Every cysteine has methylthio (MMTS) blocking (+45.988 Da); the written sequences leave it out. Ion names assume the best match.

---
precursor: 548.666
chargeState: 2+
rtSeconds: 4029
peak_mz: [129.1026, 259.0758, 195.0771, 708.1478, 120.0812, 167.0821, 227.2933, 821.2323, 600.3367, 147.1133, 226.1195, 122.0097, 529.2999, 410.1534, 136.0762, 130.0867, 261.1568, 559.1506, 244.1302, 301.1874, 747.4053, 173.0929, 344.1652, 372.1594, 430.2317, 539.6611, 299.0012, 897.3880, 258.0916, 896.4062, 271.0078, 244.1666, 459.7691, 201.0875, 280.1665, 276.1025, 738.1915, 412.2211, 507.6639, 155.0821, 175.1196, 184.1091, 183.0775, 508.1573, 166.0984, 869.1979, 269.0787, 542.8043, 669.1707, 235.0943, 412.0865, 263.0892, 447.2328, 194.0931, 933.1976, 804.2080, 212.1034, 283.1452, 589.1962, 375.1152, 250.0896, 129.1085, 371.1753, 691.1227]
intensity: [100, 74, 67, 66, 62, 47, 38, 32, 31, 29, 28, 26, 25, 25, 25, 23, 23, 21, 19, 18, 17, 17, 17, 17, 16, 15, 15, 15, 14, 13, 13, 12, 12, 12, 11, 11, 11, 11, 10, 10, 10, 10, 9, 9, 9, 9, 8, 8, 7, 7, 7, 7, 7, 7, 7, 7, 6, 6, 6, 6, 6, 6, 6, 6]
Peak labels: 147.1133 y_1+ +K, 261.1568 y_2+ +N, 410.1534 y_3+ +C, 559.1506 y_4+ +C, 708.1478 y_5+ +C, 821.2323 y_6+ +I, 276.1025 b_2+ +QM(+15.99), 129.1026 y_1-H2O+, 130.0867 y_1-NH3+, 244.1302 y_2-NH3+, 691.1227 y_5-NH3+, 804.2080 y_6-NH3+, 212.1034 b_2-CH4SO+, 258.0916 b_2-H2O+, 259.0758 b_2-NH3+, 371.1753 b_3-H2O+, 372.1594 b_3-NH3+, 669.1707 b_5-H2O+, 933.1976 b_7-NH3+, 539.6611 prec-H2O++, 412.0865 internal ICC
Candidate: QM(+15.99)ICCCNK, probability 99%
Modified residues: oxidation on M2; Share of listed intensity explained: 42%; Bond coverage: 6 of 7; Observed mass: 1095.317 Da

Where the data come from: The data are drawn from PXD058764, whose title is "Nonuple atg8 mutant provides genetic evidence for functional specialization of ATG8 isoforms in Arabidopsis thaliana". Organism: Arabidopsis thaliana. Recorded for this sample: strain: Col-0; material: seedlings, 7-day-old; extract: streptavidin pull-down of biotinylated proteins, on-bead trypsin digest. Proteins were digested with trypsin. Run on Orbitrap Exploris 480, fragmented with HCD.